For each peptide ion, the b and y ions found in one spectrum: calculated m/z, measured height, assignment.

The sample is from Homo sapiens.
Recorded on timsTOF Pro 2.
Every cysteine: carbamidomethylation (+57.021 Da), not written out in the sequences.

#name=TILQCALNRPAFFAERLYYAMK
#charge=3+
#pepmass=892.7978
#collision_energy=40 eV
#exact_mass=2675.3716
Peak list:
mz:456.282 int:62 <b4+>
mz:616.312 int:61 <b5+>
mz:675.317 int:7 <y5+>
mz:687.349 int:68 <b6+>
mz:788.401 int:42 <y6+>
mz:800.433 int:53 <b7+>
mz:881.958 int:100 <y14++>
mz:938.980 int:67 <y15++>
mz:944.996 int:58 <b16++>
mz:995.522 int:65 <y16++>
mz:1070.578 int:43 <b9+>
mz:1083.070 int:75 <b18++>
mz:1111.056 int:61 <y18++>
mz:1167.630 int:78 <b10+>
mz:1175.085 int:55 <y19++>
mz:1200.120 int:95 <b20++>
mz:1231.627 int:49 <y20++>
mz:1265.640 int:93 <b21++>
mz:1385.736 int:39 <b12+>

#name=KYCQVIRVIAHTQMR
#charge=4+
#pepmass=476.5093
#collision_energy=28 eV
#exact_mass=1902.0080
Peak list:
mz:292.166 int:46 <b2+>
mz:336.666 int:65 <y5++>
mz:340.165 int:41 <b5++>
mz:372.185 int:51 <y6++>
mz:434.218 int:40 <y3+>
mz:452.196 int:21 <b3+>
mz:474.758 int:56 <b7++>
mz:478.261 int:4 <y8++>
mz:524.292 int:50 <b8++>
mz:535.266 int:100 <y4+>
mz:556.311 int:34 <y9++>
mz:580.834 int:41 <b9++>
mz:612.853 int:50 <y10++>
mz:616.353 int:73 <b10++>
mz:662.388 int:39 <y11++>
mz:672.325 int:42 <y5+>
mz:679.323 int:28 <b5+>
mz:684.882 int:37 <b11++>
mz:726.417 int:69 <y12++>
mz:743.362 int:18 <y6+>
mz:799.435 int:44 <b13++>
mz:806.432 int:8 <y13++>
mz:856.446 int:41 <y7+>
mz:955.514 int:26 <y8+>
mz:1160.661 int:29 <b9+>

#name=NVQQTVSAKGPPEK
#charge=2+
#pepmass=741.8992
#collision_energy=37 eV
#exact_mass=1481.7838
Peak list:
mz:342.177 int:91 <b3+>
mz:373.208 int:94 <y3+>
mz:470.236 int:100 <b4+>
mz:470.261 int:63 <y4+>
mz:527.282 int:88 <y5+>
mz:670.352 int:47 <b6+>
mz:726.414 int:86 <y7+>
mz:813.446 int:61 <y8+>
mz:912.515 int:40 <y9+>
mz:1013.563 int:79 <y10+>
mz:1141.621 int:44 <y11+>

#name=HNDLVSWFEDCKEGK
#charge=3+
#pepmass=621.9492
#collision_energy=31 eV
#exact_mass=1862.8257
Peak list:
mz:252.109 int:27 <b2+>
mz:311.155 int:59 <y5++>
mz:367.136 int:53 <b3+>
mz:426.704 int:61 <b7++>
mz:433.190 int:9 <y7++>
mz:461.272 int:25 <y4+>
mz:480.220 int:39 <b4+>
mz:506.724 int:100 <y8++>
mz:579.289 int:49 <b5+>
mz:599.763 int:40 <y9++>
mz:621.302 int:35 <y5+>
mz:622.273 int:79 <b10++>
mz:643.280 int:48 <y10++>
mz:666.321 int:71 <b6+>
mz:692.814 int:64 <y11++>
mz:736.329 int:8 <y6+>
mz:749.356 int:49 <y12++>
mz:806.869 int:34 <y13++>
mz:830.857 int:31 <b13++>
mz:852.400 int:31 <b7+>
mz:859.367 int:17 <b14++>
mz:863.891 int:43 <y14++>
mz:865.372 int:39 <y7+>
mz:999.468 int:60 <b8+>
mz:1012.440 int:51 <y8+>
mz:1198.520 int:17 <y9+>
mz:1243.538 int:19 <b10+>
mz:1285.552 int:17 <y10+>

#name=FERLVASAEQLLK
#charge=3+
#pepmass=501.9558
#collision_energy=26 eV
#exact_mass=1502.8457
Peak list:
mz:273.655 int:62 <b4++>
mz:277.118 int:46 <b2+>
mz:315.695 int:59 <y5++>
mz:323.190 int:41 <b5++>
mz:373.281 int:67 <y3+>
mz:433.219 int:82 <b3+>
mz:501.340 int:50 <y4+>
mz:546.303 int:21 <b4+>
mz:614.375 int:51 <y11++>
mz:630.382 int:100 <y5+>
mz:645.372 int:81 <b5+>
mz:678.896 int:56 <y12++>
mz:701.419 int:46 <y6+>
mz:716.409 int:43 <b6+>
mz:788.451 int:38 <y7+>
mz:803.441 int:26 <b7+>
mz:859.488 int:49 <y8+>
mz:874.478 int:32 <b8+>
mz:1131.579 int:22 <b10+>
mz:1244.663 int:14 <b11+>

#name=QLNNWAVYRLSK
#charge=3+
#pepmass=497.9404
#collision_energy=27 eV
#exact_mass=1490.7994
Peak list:
mz:234.145 int:39 <y2+>
mz:242.150 int:24 <b2+>
mz:383.235 int:21 <y6++>
mz:418.753 int:39 <y7++>
mz:503.330 int:76 <y4+>
mz:511.793 int:57 <y8++>
mz:568.814 int:47 <y9++>
mz:625.836 int:68 <y10++>
mz:629.838 int:3 <b10++>
mz:666.393 int:93 <y5+>
mz:682.378 int:33 <y11++>
mz:765.462 int:69 <y6+>
mz:836.499 int:100 <y7+>
mz:1022.578 int:22 <y8+>

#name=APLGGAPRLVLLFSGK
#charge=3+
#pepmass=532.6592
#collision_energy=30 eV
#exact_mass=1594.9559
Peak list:
mz:204.134 int:6 <y2+>
mz:282.181 int:5 <b3+>
mz:291.166 int:13 <y3+>
mz:339.203 int:2 <b4+>
mz:396.224 int:5 <b5+>
mz:438.235 int:7 <y4+>
mz:466.787 int:8 <b10++>
mz:523.329 int:5 <b11++>
mz:551.319 int:9 <y5+>
mz:565.358 int:10 <y10++>
mz:579.872 int:7 <b12++>
mz:600.877 int:5 <y11++>
mz:629.388 int:11 <y12++>
mz:653.406 int:7 <b13++>
mz:657.898 int:100 <y13++>
mz:664.403 int:3 <y6+>
mz:714.440 int:71 <y14++>
mz:762.967 int:18 <y15++>
mz:763.471 int:10 <y7+>
mz:876.555 int:4 <y8+>
mz:932.568 int:3 <b10+>
mz:1045.652 int:1 <b11+>
mz:1129.709 int:6 <y10+>
mz:1158.736 int:3 <b12+>
mz:1257.768 int:2 <y12+>
mz:1314.789 int:4 <y13+>

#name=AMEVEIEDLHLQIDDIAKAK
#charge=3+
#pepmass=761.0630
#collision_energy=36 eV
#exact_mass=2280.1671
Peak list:
mz:332.127 int:90 <b3+>
mz:431.196 int:50 <b4+>
mz:437.256 int:64 <y8++>
mz:530.366 int:53 <y5+>
mz:557.827 int:58 <y10++>
mz:560.238 int:77 <b5+>
mz:626.356 int:34 <y11++>
mz:645.393 int:47 <y6+>
mz:673.323 int:31 <b6+>
mz:682.898 int:44 <y12++>
mz:704.842 int:44 <b12++>
mz:740.412 int:23 <y13++>
mz:760.420 int:100 <y7+>
mz:761.385 int:62 <b13++>
mz:804.933 int:69 <y14++>
mz:861.475 int:80 <y15++>
mz:873.504 int:58 <y8+>
mz:925.997 int:47 <y16++>
mz:932.953 int:53 <b16++>
mz:975.531 int:47 <y17++>
mz:1001.563 int:42 <y9+>
mz:1040.052 int:64 <y18++>
mz:1068.038 int:55 <b19++>
mz:1114.647 int:43 <y10+>
mz:1280.619 int:37 <b11+>

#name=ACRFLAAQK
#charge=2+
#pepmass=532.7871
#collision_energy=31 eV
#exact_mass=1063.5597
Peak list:
mz:232.075 int:33 <b2+>
mz:275.171 int:26 <y2+>
mz:346.208 int:45 <y3+>
mz:388.176 int:22 <b3+>
mz:417.246 int:24 <y4+>
mz:530.330 int:26 <y5+>
mz:535.245 int:27 <b4+>
mz:648.329 int:67 <b5+>
mz:677.398 int:11 <y6+>
mz:719.366 int:44 <b6+>
mz:790.403 int:100 <b7+>
mz:833.499 int:16 <y7+>
mz:918.461 int:15 <b8+>

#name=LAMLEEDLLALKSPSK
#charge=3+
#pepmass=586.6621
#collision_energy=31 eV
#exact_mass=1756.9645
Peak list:
mz:147.113 int:3 <y1+>
mz:316.169 int:26 <b3+>
mz:331.198 int:27 <y3+>
mz:418.230 int:34 <y4+>
mz:536.324 int:19 <y10++>
mz:546.325 int:25 <y5+>
mz:600.845 int:30 <y11++>
mz:659.409 int:73 <y6+>
mz:665.367 int:76 <y12++>
mz:721.909 int:100 <y13++>
mz:730.446 int:29 <y7+>
mz:787.429 int:26 <y14++>
mz:802.365 int:29 <b7+>
mz:822.948 int:32 <y15++>
mz:843.530 int:24 <y8+>
mz:915.449 int:19 <b8+>
mz:956.614 int:15 <y9+>
mz:1071.641 int:39 <y10+>
mz:1200.683 int:26 <y11+>
mz:1329.726 int:18 <y12+>

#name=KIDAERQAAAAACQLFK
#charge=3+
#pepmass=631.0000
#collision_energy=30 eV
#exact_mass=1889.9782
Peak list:
mz:294.181 int:74 <y2+>
mz:357.201 int:88 <b6++>
mz:407.265 int:84 <y3+>
mz:454.737 int:15 <y8++>
mz:492.267 int:74 <b9++>
mz:527.786 int:100 <b10++>
mz:678.838 int:71 <b13++>
mz:766.392 int:23 <y6+>
mz:767.893 int:93 <y14++>
mz:825.407 int:62 <y15++>
mz:837.429 int:16 <y7+>
mz:872.944 int:59 <b16++>
mz:881.949 int:56 <y16++>
mz:908.466 int:50 <y8+>
mz:979.503 int:47 <y9+>
mz:1054.564 int:15 <b10+>
mz:1125.601 int:38 <b11+>